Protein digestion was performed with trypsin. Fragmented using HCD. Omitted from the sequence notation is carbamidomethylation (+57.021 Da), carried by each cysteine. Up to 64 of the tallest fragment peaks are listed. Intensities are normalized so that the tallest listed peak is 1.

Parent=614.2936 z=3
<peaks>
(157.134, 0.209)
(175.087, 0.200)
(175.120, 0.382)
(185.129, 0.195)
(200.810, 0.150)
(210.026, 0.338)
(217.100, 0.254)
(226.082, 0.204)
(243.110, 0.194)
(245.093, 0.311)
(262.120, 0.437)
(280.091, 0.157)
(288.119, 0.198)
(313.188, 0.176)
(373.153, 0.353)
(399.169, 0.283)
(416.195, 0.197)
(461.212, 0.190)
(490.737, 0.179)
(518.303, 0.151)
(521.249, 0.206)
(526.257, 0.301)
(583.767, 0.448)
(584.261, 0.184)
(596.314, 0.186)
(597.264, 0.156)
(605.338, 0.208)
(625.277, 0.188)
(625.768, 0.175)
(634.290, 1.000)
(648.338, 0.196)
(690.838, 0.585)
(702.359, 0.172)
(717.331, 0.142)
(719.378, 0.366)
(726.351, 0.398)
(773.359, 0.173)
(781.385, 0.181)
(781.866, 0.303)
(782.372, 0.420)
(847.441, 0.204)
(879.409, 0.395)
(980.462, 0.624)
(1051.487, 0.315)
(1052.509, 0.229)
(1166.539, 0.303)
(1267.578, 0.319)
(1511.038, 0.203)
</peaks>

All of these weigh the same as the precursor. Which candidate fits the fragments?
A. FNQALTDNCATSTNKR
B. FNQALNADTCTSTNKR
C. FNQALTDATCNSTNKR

Answer: C
Matched fragment ions of the b and y series: 13 for A, 9 for B and 17 for C.

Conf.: high, 99%
Peak identities: int(AL-CO) 157.134, y1 175.120, int(AL) 185.129, int(NQ) 243.110, b2-NH3 245.093, b2 262.120, int(TDA) 288.119, int(QAL) 313.188, b3-NH3 373.153, b4 461.212, y8 2+ 490.737, y4 518.303, y9 2+ 526.257, y10 2+ 583.767, y5 605.338, y11-H2O 2+ 625.277, y11-NH3 2+ 625.768, y11 2+ 634.290, y12 2+ 690.838, y6-NH3 702.359, y13-H2O 2+ 717.331, y6 719.378, y13 2+ 726.351, b7-NH3 773.359, y14-H2O 2+ 781.385, y14-NH3 2+ 781.866, y14-NH3 2+ isotope 782.372, y7 879.409, y8 980.462, y9 1051.487, y10 1166.539, y11 1267.578